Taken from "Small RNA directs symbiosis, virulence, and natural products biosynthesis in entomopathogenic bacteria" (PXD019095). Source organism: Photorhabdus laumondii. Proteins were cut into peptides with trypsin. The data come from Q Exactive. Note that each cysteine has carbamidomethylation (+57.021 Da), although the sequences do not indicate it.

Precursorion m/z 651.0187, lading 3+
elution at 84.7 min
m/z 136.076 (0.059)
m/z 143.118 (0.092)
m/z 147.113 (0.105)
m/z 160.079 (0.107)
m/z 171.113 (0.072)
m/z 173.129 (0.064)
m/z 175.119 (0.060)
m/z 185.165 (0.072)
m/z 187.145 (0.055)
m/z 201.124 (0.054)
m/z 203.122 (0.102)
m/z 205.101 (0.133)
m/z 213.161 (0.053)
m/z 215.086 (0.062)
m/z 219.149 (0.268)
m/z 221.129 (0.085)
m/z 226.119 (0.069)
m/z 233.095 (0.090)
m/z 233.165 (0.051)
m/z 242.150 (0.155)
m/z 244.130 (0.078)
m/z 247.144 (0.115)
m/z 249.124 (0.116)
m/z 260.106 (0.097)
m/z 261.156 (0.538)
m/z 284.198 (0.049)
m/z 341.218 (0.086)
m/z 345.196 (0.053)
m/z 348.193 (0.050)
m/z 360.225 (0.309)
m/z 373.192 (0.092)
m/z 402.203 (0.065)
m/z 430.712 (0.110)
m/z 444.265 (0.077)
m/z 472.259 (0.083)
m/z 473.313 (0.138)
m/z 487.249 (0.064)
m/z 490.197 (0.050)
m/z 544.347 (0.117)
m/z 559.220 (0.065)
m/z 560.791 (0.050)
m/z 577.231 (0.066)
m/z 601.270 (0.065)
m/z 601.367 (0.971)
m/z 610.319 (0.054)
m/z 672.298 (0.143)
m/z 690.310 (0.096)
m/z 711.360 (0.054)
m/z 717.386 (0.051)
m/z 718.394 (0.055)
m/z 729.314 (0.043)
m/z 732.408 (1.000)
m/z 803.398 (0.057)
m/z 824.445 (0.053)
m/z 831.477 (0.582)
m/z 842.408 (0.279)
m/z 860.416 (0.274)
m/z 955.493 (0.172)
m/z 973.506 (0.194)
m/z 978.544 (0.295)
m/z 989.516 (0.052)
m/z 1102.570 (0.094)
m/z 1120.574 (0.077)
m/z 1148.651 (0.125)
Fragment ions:
  732.408 y7
  601.367 y6
  831.477 y8
  261.156 y2
  360.225 y3
  978.544 y9
  842.408 b9-H2O
  860.416 b9
  219.149 internal-FV-CO
  973.506 b10
  955.493 b10-H2O
  242.150 internal-GAL
  672.298 b7-H2O
  473.313 y4
  205.101 a2
  1148.651 y11
  544.347 y5
  247.144 internal-FV
  147.113 y1
  260.106 internal-MGA
  690.310 b7
  1102.570 b11-H2O
  143.118 internal-LG-CO
  373.192 internal-MGAL
  233.095 b2
  341.218 internal-GALV
  244.130 y2-NH3
  1120.574 b11
  185.165 internal-LV-CO
  171.113 internal-LG
  577.231 b6
  559.220 b6-H2O
  173.129 internal-SI-CO
  215.086 b2-H2O
  803.398 b8
  201.124 internal-SI
  213.161 internal-LV
  490.197 b5
  284.198 internal-ILG
Best match: MTEGASILGLFVMGALVNK - 0.99
PTMs: none
Calculated mass: 1950.0318 Da
Error: +1.2 ppm
Explained intensity: 81%
Source protein: PTS mannose transporter subunit IID (manZ, A0A6L9JXA6)
Protein positions: 195-213
Taxon: Photorhabdus laumondii
Measured neutral mass: 1950.034 Da
Stretches of unproven order: M1-T2, E3-A5